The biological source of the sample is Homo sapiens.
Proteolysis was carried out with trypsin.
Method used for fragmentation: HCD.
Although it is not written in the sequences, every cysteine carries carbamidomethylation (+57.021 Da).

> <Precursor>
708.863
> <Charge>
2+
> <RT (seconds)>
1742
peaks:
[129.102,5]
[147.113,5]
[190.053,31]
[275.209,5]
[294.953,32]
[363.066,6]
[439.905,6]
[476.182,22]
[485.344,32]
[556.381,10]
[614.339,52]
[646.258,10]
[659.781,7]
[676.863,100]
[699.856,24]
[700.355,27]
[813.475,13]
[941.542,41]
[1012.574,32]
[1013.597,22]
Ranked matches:
  [+42.0106]-M[+15.9949]SQAGAQEAPIKK (99%)
Share of listed intensity explained: 83%
Cleavages seen: 8 of 12
Measured neutral mass: 1415.711 Da
Order not fixed by the main ion series: S2-Q3, G5-A6, Q7-E8, P10-I11
Marked peaks:
mz,ion
676.863,prec-CH4SO^2
614.339,y(12)^2
941.542,y(9)
1012.574,y(10)
485.344,y(4)
190.053,b(1)
700.355,prec-NH3^2
699.856,prec-H2O^2
476.182,b(4)
813.475,y(7)
556.381,y(5)
275.209,y(2)
147.113,y(1)
129.102,y(1)-H2O